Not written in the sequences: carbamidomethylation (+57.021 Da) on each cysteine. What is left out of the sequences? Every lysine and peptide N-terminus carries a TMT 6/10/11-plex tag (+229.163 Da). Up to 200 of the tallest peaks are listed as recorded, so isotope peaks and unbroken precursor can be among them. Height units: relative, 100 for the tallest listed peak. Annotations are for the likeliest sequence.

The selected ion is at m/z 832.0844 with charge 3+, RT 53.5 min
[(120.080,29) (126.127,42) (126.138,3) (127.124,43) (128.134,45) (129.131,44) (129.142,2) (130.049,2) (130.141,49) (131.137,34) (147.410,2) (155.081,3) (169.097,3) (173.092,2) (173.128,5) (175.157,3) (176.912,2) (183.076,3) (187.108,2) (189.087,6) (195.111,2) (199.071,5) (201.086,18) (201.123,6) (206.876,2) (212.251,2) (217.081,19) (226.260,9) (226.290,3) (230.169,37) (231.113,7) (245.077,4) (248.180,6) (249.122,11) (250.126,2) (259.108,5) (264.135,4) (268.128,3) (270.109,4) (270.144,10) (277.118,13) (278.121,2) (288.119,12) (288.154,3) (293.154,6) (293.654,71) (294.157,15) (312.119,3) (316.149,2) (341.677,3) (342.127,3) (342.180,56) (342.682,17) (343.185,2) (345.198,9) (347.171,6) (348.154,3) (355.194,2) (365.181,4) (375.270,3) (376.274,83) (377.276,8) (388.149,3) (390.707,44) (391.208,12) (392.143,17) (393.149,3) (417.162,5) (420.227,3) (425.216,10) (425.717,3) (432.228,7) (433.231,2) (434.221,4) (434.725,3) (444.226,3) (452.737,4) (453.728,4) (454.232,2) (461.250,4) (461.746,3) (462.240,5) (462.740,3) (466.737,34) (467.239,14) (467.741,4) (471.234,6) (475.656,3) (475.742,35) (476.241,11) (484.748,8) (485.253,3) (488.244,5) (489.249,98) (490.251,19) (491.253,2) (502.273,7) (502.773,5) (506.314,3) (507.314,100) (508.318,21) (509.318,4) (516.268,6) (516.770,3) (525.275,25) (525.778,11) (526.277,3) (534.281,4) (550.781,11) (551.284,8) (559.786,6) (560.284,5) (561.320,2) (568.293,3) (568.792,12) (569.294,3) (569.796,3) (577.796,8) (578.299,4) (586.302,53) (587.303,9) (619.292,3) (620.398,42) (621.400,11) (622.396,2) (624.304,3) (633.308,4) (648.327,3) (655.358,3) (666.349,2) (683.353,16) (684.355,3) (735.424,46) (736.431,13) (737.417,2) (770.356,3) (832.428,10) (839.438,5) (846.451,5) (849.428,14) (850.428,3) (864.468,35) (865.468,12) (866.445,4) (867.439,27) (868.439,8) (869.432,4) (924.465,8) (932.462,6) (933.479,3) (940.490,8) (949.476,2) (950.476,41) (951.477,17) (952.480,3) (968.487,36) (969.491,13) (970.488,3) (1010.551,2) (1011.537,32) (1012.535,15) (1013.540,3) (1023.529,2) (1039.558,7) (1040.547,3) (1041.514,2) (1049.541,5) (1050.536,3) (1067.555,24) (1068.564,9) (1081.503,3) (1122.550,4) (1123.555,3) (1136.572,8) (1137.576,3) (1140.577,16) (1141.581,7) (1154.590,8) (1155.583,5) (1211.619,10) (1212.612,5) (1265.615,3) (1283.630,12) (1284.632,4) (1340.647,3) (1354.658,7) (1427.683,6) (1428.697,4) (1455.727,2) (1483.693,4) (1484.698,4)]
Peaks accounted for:
* 376.274 = y1
* 507.314 = y2
* 620.398 = y3
* 735.424 = y4
* 864.468 = y5
* 1011.537 = y6
* 1140.577 = y7
* 1211.619 = y8
* 1340.647 = y9
* 1427.683 = y10
* 345.198 = b1
* 432.228 = b2
* 489.249 = b3
* 586.302 = b4
* 683.353 = b5
* 867.439 = b7
* 968.487 = b8
* 1067.555 = b9
* 1154.590 = b10
* 1283.630 = b11
* 1354.658 = b12
* 846.451 = y5-H2O
* 471.234 = b3-H2O
* 568.293 = b4-H2O
* 849.428 = b7-H2O
* 950.476 = b8-H2O
* 1049.541 = b9-H2O
* 1136.572 = b10-H2O
* 1265.615 = b11-H2O
* 461.250 = a3
* 655.358 = a5
* 839.438 = a7
* 940.490 = a8
* 1039.558 = a9
* 155.081 = internal GP
* 169.097 = internal VS-H2O
* 173.092 = internal EA-CO
* 173.128 = internal TV-CO
* 183.076 = internal EA-H2O
* 187.108 = internal VS
* 189.087 = internal ST
* 195.111 = internal PP
* 199.071 = internal SE-H2O
* 201.086 = internal EA
* 201.123 = internal TV
* 217.081 = internal SE
* 245.077 = internal ED
* 249.122 = internal EF-CO
* 259.108 = internal EF-H2O
* 270.109 = internal SEA-H2O
* 270.144 = internal STV-H2O
* 277.118 = internal EF
* 288.119 = internal SEA
* 288.154 = internal STV
* 316.149 = internal VSE
* 348.154 = internal AEF
* 392.143 = internal FED
* 417.162 = internal SEAE
* 569.294 = internal PPSTVS
* 120.080 = imm. F
* 230.169 = tag ion
* 126.127 = tag reporter
* 127.124 = tag reporter
* 128.134 = tag reporter
* 129.131 = tag reporter
* 129.142 = tag reporter
* 130.141 = tag reporter
* 131.137 = tag reporter
* 250.126 = internal EF-CO+i
* 278.121 = internal EF+i
* 377.276 = y1+i
* 393.149 = internal FED+i
* 433.231 = b2+i
* 490.251 = b3+i
* 491.253 = b3+2i
* 508.318 = y2+i
* 509.318 = y2+2i
* 587.303 = b4+i
* 621.400 = y3+i
* 684.355 = b5+i
* 736.431 = y4+i
* 850.428 = b7-H2O+i
* 865.468 = y5+i
* 868.439 = b7+i
* 951.477 = b8-H2O+i
* 952.480 = b8-H2O+2i
* 969.491 = b8+i
* 970.488 = b8+2i
* 1012.535 = y6+i
* 1013.540 = y6+2i
* 1050.536 = b9-H2O+i
* 1068.564 = b9+i
* 1137.576 = b10-H2O+i
* 1141.581 = y7+i
* 1155.583 = b10+i
* 1212.612 = y8+i
* 1284.632 = b11+i
* 1428.697 = y10+i
Top hit: DSGPPPSTVSEAEFEDIMK, near certain
Elemental formula: C103[13C]8H174N22[15N]2O38S | Theoretical neutral mass: 2493.2351 Da | Error: -1.5 ppm | Bonds covered: 17 of 18 | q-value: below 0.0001 | Protein: Cleavage and polyadenylation specificity factor subunit 7 (CPSF7, Q8N684) | Protein positions: 324-342 | Precursor neutral mass: 2493.231 Da | Order not shown by the fragments: P6-S7

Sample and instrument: Sample from Homo sapiens. Conditions of this sample: strain: SaOS-2; material: osteosarcoma cells; tmt mix: MST4 overexpression and empty vector control, three replicates each. Digested with trypsin. Fragmentation: HCD; instrument: Orbitrap Fusion.